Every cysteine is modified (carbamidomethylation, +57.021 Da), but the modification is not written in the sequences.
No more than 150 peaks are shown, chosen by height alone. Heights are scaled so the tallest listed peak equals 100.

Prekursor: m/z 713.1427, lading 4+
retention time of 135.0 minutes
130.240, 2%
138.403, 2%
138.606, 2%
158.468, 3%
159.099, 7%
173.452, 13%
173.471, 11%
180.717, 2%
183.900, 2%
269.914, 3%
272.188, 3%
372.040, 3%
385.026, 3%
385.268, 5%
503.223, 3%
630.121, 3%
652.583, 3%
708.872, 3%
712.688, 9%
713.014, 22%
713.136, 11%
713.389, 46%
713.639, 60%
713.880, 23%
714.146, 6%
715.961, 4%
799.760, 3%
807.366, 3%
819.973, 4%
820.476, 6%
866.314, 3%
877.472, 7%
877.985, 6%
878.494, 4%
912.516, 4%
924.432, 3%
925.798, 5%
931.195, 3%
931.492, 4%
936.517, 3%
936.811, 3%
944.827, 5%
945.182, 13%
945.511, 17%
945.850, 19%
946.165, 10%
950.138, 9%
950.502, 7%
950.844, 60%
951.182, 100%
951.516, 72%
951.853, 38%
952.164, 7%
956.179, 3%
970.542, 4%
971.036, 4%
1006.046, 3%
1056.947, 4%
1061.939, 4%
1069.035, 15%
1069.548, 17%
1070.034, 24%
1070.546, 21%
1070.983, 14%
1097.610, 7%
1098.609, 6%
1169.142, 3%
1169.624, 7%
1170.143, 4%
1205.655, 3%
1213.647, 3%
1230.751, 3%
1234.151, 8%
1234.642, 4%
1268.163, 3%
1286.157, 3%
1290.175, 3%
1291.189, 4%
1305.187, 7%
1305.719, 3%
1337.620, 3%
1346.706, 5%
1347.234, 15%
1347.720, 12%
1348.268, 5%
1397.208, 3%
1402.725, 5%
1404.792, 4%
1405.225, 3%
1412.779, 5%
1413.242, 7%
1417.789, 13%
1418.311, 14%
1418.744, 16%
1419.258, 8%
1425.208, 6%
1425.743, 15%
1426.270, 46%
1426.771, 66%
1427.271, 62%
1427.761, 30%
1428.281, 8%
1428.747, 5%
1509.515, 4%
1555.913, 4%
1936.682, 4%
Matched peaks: z1 at 159.099 | z2 at 272.188 | z3 at 385.268 | z10 at 1097.610 | c11 at 1230.751 | c15^2 at 819.973 | c16^2 at 877.472 | c18^2 at 970.542 | c19^2 at 1006.046 | c22^2 at 1169.142 | c24^2 at 1290.175 | z8+H at 912.516 | z10+H at 1098.609 | z11+H at 1213.647 | c15^2 isotope at 820.476 | c18^2 isotope at 971.036
Best hit: LLDYLVIVGARHPSSDSVAQTPELLR
Chance of being right: 0.90
Also possible: none
Chemical formula: C127H209N35O39
Precursor mass error: -1.1 ppm
Intensity explained: 6%
From protein: MAP kinase-activating death domain protein (Madd, Q80U28)
Protein's organism: Mus musculus
Residues the ladder does not order: L1-R11, H12-S15, S17-V18, Q20-P22

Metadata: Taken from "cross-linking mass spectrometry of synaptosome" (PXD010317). Source species: Mus musculus. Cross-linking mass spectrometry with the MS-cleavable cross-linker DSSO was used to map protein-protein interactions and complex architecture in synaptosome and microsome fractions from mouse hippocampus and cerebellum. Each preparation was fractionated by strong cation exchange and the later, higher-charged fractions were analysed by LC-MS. Experimental condition: run type: fraction series; strain: C57BL/6; material: hippocampus; extract: synaptosome fraction; treatment: DSSO cross-linking; fraction: SCX fraction 17. The protease used was trypsin. The measurements used LTQ Orbitrap Elite as the mass spectrometer and ETD for fragmentation.